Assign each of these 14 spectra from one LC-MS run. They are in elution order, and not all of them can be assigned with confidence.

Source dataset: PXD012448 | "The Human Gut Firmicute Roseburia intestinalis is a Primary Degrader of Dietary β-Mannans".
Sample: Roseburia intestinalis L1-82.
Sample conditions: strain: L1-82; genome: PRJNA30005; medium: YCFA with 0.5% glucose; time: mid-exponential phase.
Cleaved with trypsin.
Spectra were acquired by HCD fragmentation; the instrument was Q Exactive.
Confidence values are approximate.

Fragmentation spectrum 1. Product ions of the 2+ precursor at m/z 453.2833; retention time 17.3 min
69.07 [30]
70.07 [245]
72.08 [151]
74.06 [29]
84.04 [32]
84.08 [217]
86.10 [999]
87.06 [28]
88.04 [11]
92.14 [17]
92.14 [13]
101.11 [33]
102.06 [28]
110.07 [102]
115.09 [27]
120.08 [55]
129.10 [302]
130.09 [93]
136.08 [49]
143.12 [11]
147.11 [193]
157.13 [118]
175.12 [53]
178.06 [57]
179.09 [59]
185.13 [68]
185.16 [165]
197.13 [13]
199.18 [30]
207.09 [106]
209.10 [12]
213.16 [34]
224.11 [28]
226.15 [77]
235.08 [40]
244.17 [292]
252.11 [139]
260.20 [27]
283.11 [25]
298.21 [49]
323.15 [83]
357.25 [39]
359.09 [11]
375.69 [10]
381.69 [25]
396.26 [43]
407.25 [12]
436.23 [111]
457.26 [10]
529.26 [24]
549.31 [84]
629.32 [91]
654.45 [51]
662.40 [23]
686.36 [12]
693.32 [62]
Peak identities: nothing assigned
Possible sequences: unidentified

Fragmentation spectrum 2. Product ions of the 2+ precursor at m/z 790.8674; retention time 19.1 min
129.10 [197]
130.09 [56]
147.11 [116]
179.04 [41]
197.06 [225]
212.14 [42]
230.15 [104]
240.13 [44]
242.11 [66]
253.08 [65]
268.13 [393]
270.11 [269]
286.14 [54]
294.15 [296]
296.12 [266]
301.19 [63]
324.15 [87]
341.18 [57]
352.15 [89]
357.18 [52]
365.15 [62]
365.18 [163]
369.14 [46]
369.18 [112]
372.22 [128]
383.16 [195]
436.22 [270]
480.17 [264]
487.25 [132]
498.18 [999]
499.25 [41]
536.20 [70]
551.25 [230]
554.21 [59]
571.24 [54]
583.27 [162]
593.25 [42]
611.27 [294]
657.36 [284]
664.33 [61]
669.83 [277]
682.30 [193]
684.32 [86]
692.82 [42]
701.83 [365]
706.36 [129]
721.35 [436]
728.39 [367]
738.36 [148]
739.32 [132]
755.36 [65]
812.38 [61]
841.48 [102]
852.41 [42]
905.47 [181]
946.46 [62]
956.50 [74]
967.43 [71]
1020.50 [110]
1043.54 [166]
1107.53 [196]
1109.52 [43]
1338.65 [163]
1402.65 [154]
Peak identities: nothing assigned
Possible sequences: no reliable match

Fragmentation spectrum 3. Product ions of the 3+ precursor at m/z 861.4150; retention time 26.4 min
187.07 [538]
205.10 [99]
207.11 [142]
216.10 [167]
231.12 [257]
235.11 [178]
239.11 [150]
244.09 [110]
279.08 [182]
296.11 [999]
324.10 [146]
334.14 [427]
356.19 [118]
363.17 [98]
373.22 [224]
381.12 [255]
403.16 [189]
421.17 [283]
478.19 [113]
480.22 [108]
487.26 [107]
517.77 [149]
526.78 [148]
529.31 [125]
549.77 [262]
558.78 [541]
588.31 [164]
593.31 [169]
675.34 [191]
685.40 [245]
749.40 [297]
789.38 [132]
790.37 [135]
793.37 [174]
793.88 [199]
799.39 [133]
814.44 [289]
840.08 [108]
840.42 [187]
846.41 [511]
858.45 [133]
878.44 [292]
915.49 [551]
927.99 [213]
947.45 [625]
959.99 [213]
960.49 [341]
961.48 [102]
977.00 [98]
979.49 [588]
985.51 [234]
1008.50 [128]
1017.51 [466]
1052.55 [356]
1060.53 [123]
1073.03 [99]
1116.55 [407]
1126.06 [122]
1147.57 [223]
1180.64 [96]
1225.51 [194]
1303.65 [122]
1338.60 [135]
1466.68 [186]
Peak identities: nothing assigned
Possible sequences: unknown
Part of the spectrum fits: C[+57.0215]YGADDVQEGVAIM[+15.9949]HHENVGVSITGNSTNPTR, charge 4, m/z 861.89; its peaks: b2 = 324.10; y3 = 373.22; b3 = 381.12; y4 = 487.26; y5 = 588.31; y6 = 675.34; y7 = 789.38; y8 = 846.41; y9 = 947.45; y10 = 1060.53; y11 = 1147.57; y13 = 1303.65

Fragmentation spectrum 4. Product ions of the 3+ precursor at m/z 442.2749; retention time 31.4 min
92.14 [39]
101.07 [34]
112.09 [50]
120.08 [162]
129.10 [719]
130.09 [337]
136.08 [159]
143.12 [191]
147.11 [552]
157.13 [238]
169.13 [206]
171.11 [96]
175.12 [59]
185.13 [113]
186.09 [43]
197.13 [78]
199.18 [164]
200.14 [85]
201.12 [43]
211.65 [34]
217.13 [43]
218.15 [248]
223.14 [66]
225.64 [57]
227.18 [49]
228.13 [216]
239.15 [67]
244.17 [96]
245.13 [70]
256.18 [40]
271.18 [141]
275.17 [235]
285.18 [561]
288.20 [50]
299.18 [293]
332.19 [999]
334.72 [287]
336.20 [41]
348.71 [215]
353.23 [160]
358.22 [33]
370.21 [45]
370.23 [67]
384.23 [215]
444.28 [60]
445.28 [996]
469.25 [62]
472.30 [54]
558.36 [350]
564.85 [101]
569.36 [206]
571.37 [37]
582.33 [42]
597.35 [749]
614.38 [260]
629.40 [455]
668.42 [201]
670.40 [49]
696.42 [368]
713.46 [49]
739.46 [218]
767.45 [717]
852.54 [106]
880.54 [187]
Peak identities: y1-H2O = 129.10; y1 = 147.11; y6 = 629.40; y5 = 558.36; y1-NH3 = 130.09; a2 = 199.18; y4-NH3 = 444.28; b2 = 227.18; immonium Q = 101.07
Possible sequences:
1. LIQDLLAPSKVK	50%

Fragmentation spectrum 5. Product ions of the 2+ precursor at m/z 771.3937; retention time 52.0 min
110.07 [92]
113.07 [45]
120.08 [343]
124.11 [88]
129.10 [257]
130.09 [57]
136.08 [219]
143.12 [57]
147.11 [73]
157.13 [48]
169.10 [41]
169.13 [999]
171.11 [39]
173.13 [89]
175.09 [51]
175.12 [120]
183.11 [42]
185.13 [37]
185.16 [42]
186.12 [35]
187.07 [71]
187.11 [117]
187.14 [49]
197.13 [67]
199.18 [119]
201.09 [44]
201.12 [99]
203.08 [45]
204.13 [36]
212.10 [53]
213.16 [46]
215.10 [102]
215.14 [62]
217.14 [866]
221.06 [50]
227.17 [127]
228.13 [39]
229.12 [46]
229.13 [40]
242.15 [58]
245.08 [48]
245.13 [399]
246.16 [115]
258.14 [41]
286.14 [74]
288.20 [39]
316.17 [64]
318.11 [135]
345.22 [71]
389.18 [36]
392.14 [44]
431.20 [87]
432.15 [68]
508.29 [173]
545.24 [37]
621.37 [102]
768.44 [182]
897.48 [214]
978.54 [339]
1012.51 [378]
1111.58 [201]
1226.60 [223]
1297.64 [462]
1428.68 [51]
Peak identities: nothing assigned
Possible sequences: no confident match

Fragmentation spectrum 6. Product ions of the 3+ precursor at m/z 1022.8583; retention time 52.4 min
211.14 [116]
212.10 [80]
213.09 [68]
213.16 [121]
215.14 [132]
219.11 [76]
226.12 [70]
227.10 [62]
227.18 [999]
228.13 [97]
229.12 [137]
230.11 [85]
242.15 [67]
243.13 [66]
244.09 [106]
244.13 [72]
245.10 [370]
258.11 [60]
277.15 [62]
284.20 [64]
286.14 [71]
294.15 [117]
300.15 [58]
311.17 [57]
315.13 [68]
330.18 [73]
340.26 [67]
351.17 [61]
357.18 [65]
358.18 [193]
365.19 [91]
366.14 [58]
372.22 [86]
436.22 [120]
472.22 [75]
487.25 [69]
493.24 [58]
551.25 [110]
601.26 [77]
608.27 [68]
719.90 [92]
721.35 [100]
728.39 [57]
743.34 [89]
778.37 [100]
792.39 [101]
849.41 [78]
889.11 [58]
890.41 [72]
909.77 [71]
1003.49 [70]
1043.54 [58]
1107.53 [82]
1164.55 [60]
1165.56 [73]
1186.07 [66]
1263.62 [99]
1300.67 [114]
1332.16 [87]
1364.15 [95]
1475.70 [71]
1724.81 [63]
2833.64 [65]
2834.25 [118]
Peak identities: nothing assigned
Possible sequences: no peptide assigned

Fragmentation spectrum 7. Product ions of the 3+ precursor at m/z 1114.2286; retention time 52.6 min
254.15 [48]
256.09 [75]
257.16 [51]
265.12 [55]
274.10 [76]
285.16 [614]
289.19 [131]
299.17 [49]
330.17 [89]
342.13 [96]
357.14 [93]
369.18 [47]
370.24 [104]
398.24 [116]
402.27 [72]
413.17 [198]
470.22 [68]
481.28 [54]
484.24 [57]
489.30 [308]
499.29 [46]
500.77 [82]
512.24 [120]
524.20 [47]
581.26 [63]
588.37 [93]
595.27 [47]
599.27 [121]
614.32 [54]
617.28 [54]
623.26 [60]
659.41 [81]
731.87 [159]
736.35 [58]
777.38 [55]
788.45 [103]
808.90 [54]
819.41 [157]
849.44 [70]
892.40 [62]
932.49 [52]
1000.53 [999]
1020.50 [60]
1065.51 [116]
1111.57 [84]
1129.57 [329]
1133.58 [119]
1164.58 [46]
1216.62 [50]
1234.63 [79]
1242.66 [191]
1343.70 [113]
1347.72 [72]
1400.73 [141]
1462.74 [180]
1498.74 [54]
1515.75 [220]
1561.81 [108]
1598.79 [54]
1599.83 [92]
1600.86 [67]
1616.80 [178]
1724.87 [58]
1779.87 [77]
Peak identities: nothing assigned
Possible sequences: unidentified

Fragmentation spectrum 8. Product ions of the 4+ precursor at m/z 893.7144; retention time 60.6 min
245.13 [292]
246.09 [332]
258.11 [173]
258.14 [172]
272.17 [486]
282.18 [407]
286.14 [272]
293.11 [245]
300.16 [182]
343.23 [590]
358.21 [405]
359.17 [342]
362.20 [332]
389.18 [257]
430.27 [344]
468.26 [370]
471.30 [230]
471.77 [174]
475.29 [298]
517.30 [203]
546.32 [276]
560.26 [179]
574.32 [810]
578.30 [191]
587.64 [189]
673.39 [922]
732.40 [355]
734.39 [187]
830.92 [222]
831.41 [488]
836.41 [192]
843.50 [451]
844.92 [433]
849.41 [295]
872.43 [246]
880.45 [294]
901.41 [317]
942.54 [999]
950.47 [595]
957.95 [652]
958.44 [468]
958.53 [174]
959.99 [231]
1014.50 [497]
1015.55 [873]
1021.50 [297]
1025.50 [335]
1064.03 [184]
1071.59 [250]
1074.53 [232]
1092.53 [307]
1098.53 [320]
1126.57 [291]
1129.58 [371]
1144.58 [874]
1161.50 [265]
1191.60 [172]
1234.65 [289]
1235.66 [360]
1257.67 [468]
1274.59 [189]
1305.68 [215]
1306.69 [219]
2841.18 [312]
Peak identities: nothing assigned
Possible sequences: not identified

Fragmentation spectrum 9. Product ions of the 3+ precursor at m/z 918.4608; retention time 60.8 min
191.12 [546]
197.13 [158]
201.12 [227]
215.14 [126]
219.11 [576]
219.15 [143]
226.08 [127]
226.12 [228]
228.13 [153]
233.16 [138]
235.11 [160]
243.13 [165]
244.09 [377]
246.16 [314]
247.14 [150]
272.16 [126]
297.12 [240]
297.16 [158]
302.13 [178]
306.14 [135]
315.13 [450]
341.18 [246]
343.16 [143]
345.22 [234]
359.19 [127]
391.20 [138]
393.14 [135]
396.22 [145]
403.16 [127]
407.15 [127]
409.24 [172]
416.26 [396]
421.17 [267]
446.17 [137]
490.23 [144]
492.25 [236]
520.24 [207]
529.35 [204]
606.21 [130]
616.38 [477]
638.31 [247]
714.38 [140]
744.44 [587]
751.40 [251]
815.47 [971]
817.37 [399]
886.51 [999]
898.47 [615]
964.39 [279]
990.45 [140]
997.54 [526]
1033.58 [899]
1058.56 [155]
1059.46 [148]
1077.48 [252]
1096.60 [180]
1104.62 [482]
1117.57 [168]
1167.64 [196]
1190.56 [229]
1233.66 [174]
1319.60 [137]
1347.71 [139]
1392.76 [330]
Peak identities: nothing assigned
Possible sequences: not identified

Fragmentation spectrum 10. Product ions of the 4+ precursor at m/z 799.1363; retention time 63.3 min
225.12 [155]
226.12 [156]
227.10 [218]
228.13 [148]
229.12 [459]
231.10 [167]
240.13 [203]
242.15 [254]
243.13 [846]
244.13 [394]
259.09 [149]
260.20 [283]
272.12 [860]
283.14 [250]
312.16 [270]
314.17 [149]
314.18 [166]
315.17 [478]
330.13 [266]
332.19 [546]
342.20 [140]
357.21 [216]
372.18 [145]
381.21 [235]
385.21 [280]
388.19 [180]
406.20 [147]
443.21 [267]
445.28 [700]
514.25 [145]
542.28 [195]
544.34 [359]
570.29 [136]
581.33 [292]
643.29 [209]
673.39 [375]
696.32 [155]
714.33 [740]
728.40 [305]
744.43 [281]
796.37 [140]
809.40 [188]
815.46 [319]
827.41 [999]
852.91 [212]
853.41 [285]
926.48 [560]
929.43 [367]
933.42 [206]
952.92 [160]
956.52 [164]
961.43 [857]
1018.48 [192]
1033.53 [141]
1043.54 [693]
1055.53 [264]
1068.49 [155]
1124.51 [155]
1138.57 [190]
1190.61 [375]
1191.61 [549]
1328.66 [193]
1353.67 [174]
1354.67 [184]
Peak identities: nothing assigned
Possible sequences: unidentified

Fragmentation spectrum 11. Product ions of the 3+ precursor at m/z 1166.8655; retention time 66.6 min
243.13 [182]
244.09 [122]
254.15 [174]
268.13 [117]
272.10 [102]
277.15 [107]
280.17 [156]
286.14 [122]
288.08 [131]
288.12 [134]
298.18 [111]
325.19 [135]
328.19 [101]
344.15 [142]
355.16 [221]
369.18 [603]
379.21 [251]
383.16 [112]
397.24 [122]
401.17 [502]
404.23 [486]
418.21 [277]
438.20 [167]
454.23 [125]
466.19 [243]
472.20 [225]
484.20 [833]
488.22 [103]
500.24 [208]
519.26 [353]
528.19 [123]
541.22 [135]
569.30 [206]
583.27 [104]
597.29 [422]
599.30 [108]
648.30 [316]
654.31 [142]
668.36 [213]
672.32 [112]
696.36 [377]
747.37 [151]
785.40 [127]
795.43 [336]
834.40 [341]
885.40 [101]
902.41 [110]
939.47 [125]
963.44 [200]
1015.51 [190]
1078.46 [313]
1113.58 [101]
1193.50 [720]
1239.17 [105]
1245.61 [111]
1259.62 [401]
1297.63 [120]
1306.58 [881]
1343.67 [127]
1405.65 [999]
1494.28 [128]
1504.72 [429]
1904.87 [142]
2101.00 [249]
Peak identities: nothing assigned
Possible sequences: unassigned

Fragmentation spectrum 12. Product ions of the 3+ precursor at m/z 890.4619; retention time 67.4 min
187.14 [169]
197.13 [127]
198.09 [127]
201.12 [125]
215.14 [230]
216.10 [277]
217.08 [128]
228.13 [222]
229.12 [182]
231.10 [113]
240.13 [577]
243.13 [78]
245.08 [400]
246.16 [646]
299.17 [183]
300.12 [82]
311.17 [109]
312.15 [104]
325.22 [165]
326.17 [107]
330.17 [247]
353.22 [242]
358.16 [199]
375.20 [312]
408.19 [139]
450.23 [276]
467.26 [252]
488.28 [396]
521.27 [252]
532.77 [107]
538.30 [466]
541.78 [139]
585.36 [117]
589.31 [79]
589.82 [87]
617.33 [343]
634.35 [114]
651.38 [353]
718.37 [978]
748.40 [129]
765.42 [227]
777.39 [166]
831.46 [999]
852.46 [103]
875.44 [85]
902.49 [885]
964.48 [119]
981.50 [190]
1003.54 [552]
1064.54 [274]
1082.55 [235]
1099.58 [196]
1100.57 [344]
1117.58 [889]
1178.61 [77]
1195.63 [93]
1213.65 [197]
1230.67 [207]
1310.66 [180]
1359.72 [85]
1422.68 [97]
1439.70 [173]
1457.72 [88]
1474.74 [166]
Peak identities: nothing assigned
Possible sequences: no reliable match

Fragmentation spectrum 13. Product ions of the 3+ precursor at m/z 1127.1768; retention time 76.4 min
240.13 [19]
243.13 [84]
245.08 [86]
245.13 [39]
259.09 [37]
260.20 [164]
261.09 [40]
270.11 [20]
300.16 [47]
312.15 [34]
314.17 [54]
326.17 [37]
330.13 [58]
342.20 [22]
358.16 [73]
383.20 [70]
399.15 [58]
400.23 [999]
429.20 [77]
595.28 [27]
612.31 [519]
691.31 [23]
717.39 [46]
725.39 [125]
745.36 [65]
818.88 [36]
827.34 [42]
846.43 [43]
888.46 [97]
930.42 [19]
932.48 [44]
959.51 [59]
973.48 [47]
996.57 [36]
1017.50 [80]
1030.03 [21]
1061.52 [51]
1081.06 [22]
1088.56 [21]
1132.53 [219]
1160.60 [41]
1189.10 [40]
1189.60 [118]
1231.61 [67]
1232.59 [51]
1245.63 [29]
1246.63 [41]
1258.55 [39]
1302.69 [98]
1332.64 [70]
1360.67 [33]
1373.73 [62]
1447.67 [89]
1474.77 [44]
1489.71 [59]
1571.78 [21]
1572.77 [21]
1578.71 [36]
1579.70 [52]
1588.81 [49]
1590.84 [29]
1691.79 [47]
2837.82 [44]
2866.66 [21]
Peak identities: nothing assigned
Possible sequences: no peptide assigned

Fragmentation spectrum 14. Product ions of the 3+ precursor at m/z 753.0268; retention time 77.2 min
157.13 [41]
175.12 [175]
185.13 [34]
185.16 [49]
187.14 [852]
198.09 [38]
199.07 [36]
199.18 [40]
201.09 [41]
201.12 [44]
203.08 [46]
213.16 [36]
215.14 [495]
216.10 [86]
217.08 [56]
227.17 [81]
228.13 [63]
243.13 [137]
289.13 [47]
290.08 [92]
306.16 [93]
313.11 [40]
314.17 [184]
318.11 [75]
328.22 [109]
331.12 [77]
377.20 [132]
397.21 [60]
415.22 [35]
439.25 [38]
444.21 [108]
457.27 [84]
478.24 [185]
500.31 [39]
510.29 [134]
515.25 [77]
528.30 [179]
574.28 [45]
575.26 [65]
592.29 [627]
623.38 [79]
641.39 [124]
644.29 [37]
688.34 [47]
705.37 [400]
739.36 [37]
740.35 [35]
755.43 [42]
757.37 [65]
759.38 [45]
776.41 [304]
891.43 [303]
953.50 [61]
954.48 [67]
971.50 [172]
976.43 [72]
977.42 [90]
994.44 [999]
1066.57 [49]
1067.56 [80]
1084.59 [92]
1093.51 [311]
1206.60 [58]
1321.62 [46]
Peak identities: nothing assigned
Possible sequences: not identified